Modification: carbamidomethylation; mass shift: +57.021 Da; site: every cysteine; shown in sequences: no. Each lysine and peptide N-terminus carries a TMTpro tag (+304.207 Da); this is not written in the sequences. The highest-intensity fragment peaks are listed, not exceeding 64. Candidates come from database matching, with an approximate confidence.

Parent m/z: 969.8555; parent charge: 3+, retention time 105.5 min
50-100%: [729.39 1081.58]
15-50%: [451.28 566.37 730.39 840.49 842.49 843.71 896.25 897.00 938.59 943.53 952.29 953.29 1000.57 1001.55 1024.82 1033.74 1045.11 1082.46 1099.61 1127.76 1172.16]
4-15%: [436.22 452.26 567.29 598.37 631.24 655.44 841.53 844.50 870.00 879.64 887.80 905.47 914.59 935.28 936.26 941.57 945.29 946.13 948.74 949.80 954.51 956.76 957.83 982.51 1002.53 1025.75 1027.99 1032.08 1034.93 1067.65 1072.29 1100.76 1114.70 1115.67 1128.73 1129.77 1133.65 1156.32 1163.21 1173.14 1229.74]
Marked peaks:
451.28	y1
452.26	y1 13C
566.37	y2
567.29	y2 13C
729.39	y3
842.49	y4
938.59	b6-H2O
943.53	y5
982.51	y6-H2O
1000.57	y6
1001.55	y6 13C
1033.74	b17 2+
1099.61	y7
1100.76	y7 13C
1114.70	b8
1115.67	b8 13C
Top candidate: LLAQLLGTSEEDSM[+15.9949]VGTLYDK
Confidence: very high
Not ruled out: none close
Mods: oxidation on M14
Monoisotopic mass: 2906.5444 Da
Intensity explained: 29%
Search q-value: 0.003
Order taken from the database: L1-T8, S9-M14

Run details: Sampled organism(s): Homo sapiens. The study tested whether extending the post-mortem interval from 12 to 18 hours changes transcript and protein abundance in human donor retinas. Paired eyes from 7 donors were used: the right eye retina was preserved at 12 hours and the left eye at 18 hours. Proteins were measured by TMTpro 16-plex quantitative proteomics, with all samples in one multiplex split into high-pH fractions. Proteolysis was carried out with trypsin. Instrument: Orbitrap Eclipse, CID. Fragment m/z values are accurate only to about 0.5.